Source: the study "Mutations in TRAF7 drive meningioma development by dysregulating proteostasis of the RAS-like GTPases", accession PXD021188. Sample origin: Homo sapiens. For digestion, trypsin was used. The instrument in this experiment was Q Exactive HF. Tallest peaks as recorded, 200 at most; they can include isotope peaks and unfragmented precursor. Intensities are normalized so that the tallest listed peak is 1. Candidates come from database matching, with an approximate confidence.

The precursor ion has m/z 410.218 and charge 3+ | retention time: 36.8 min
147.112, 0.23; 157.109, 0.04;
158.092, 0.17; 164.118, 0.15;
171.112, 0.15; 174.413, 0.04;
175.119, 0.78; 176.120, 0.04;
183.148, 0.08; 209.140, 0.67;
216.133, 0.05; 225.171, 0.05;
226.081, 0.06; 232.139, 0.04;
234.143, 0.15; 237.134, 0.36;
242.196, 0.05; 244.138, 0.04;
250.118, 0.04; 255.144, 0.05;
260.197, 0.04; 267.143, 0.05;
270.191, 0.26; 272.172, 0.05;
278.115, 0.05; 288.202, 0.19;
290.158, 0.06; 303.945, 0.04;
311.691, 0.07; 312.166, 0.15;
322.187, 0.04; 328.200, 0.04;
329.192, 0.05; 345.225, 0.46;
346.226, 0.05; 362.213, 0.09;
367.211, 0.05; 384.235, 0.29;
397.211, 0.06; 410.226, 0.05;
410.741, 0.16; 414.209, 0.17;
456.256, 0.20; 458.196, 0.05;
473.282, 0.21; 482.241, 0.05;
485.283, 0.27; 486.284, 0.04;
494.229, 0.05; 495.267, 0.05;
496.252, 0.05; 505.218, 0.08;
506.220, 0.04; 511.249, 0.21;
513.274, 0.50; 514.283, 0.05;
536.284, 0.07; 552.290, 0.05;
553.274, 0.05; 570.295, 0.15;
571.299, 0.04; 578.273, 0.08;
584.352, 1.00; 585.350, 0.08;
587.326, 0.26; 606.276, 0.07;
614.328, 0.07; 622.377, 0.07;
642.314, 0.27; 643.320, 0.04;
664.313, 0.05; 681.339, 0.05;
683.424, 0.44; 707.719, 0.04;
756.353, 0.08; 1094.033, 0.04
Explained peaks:
y_1	175.12
y_2	288.20
y_3	345.23
y_4	473.28
y_5	587.33
b_2	270.19
b_3	384.24
b_4	513.27
b_5	642.31
b_6	756.35
y_1-H2O	157.11
y_1-NH3	158.09
y_3-NH3	328.20
y_4-NH3	456.26
y_5-NH3	570.30
y_7-H2O^2+	414.21
b_3-NH3	367.21
b_4-H2O	495.27
b_4-NH3	496.25
a_2	242.20
a_4	485.28
a_5	614.33
internal GL	171.11
y_1 isotope	176.12
y_3 isotope	346.23
a_4 isotope	486.28
y_5-NH3 isotope	571.30
b_5 isotope	643.32
Suggested sequence: RLNEENQGLR
Probability correct: 0.99
Cleavages seen: 8 of 9; Protein's organism: Homo sapiens; Observed mass: 1227.632 Da; Residues whose order the peaks leave open: R1-L2